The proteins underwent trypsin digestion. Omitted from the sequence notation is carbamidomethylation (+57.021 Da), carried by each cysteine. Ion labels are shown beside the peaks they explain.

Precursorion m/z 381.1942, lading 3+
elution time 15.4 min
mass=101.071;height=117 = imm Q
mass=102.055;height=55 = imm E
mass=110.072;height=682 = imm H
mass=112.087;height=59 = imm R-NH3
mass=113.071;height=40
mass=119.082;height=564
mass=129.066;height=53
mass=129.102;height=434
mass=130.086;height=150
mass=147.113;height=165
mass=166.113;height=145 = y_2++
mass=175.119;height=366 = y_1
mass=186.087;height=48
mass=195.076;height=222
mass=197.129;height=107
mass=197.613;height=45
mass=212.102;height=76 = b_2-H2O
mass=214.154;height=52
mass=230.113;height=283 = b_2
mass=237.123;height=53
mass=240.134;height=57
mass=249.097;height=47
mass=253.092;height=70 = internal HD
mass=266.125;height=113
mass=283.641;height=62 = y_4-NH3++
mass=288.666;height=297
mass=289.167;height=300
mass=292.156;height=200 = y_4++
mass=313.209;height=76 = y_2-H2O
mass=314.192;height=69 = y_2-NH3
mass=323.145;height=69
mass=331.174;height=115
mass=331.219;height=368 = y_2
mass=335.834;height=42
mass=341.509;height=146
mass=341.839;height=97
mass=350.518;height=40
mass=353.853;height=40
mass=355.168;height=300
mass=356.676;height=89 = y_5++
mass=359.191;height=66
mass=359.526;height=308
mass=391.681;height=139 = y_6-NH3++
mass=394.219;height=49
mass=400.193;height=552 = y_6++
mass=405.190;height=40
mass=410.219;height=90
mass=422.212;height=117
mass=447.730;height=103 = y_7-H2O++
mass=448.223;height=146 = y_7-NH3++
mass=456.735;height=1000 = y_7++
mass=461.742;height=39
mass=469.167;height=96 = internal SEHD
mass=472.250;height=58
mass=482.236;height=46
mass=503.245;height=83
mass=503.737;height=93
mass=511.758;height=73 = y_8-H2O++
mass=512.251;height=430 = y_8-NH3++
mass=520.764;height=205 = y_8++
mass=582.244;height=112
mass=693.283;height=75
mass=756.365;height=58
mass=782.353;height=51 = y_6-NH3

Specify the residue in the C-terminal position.
Arginine (R).

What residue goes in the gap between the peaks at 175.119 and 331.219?
Delta = 156.100; match: arginine (R) (residue mass 156.101).

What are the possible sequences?
TQISEHDRR
Reliability: very strong, 99%

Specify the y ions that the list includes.
y1, y2, y4, y5, y6, y7 and y8.